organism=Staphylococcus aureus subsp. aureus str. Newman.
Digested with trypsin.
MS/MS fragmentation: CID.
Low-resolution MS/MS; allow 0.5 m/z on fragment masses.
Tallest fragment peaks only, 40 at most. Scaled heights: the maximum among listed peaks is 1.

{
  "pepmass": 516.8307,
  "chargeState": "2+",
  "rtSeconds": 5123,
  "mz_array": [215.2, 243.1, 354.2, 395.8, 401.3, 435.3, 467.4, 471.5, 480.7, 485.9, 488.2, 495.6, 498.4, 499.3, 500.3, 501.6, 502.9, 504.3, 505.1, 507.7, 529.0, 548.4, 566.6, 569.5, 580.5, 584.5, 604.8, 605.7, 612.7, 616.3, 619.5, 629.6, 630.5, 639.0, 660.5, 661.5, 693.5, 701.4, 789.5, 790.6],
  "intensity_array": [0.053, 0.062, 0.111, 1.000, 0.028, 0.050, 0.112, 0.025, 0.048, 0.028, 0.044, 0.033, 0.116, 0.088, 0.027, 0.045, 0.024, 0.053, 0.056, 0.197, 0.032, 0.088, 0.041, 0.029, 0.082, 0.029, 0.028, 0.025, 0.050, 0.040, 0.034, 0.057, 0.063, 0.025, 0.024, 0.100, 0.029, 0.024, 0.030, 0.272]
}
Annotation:
354.2	y3 +QAK[Label:13C(6)15N(2)]
467.4	y4 +I
580.5	y5 +L
693.5	y6 +I
790.6	y7 +P
395.8	y7^2
435.3	b4-H2O
548.4	b5-H2O
661.5	b6-H2O
789.5	b7-H2O
215.2	a2
507.7	p-H2O^2
Top candidate: EIPILIQAK[Label:13C(6)15N(2)] - 0.99
Modified residues: a heavy SILAC label on K9
Calculated monoisotopic mass: 1031.6470 Da
Mass error: -0.2 ppm
Explained intensity: 64%
Backbone bonds with an ion: 5 of 8
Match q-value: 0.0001
Species: Staphylococcus aureus
Neutral mass: 1031.647 Da
Residues the ladder does not order: E1-I2, Q7-K9